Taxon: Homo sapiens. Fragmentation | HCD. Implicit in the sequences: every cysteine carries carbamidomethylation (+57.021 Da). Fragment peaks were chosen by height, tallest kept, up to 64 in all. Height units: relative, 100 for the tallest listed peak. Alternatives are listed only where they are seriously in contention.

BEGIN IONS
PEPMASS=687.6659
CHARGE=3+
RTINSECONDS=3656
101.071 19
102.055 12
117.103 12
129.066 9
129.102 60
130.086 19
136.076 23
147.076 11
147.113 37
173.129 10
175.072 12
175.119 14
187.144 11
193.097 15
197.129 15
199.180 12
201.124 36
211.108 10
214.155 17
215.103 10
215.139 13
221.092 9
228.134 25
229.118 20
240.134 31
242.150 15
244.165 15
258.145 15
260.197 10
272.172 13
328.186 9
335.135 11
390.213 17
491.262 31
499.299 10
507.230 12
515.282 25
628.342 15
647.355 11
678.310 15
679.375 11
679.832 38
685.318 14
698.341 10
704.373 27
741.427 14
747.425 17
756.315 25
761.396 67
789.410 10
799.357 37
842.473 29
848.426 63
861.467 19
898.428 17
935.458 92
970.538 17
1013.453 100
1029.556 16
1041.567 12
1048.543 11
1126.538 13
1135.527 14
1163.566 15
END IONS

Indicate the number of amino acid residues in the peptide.
Residues: 20.

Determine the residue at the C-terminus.
Lysine, K.

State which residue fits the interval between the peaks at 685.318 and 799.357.
The interval measures 114.039 and matches asparagine (N), residue mass 114.043.

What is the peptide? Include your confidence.
KEPNSENVDISSGGGVTGWK
Probability correct: 99%
Could also be: none

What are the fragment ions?
102.055 imm(E)
129.102 y1-H2O+
130.086 y1-NH3+
147.076 internal SS-CO
147.113 y1+
173.129 internal IS-CO
175.072 internal SS
201.124 internal IS
215.103 internal VD
229.118 internal DI
240.134 b2-H2O+
258.145 b2+
328.186 internal VDI
390.213 y3+
491.262 y4+
507.230 b9++
647.355 y6+
685.318 b6+
704.373 y7+
761.396 y8+
799.357 b7+
848.426 y9+
898.428 b8+
935.458 y10+
1013.453 b9+
1048.543 y11+
1126.538 b10+
1163.566 y12+

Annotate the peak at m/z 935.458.
The peak at m/z 935.458 is the ion y10+, which here means the last 10 residues (SSGGGVTGWK), charge 1+.

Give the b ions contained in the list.
b2, b6, b7, b8, b9 and b10.

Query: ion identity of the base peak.
m/z 1013.453 is assigned as b9+, that is, the first 9 residues (KEPNSENVD), charge 1+.